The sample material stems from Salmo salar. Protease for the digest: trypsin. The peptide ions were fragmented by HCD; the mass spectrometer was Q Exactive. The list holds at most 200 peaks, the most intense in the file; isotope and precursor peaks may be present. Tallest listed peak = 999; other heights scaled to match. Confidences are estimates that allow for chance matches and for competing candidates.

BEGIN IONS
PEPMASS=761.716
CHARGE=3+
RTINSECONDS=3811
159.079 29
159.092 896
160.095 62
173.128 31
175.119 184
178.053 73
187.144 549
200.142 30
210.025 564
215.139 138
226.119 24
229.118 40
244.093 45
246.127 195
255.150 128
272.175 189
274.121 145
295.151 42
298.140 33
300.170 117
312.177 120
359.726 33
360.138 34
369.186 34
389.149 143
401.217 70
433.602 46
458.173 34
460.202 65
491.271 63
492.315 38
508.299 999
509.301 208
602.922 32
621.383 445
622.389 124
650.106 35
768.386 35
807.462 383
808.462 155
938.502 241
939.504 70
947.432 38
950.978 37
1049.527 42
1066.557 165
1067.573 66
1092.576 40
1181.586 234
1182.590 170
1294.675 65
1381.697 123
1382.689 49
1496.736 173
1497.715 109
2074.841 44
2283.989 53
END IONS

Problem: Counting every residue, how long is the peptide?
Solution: Its length is 18 residues.

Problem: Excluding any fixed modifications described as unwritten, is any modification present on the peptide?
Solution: Yes, this peptide carries carbamidomethylation on C5.

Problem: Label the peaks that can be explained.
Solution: y1+ at 175.119; y2+ at 312.177; y4+ at 508.299; y5+ at 621.383; y6+ at 807.462; y7+ at 938.502; y8+ at 1066.557; y9+ at 1181.586; y10+ at 1294.675; y11+ at 1381.697; y12+ at 1496.736; b2+ at 215.139; b3+ at 401.217; y2-NH3+ at 295.151; y4-NH3+ at 491.271; y8-NH3+ at 1049.527; a2+ at 187.144; internal-LD at 229.118; internal-DQ at 244.093; internal-LC[Carbamidomethyl]-CO at 246.127; internal-LW-CO at 272.175; internal-LC[Carbamidomethyl] at 274.121; internal-LW at 300.170; internal-C[Carbamidomethyl]LD at 389.149; internal-WLC[Carbamidomethyl] at 460.202; imm. W at 159.092; imm. W 13C at 160.095; y4+ 13C at 509.301; y5+ 13C at 622.389; y6+ 13C at 808.462; y7+ 13C at 939.504; y9+ 13C at 1182.590; y11+ 13C at 1382.689

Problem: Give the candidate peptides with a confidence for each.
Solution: TLWLC[Carbamidomethyl]LDSIDQMWLPVHR [0.99]

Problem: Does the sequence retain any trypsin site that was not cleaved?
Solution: No site was missed.

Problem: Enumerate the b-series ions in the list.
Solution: b2 and b3.

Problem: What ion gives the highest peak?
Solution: You are looking at y4+ at m/z 508.299, which corresponds to the last 4 residues (PVHR), charge 1+.

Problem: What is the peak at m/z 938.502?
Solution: The peak at m/z 938.502 is the ion y7+, which here means the last 7 residues (MWLPVHR), charge 1+.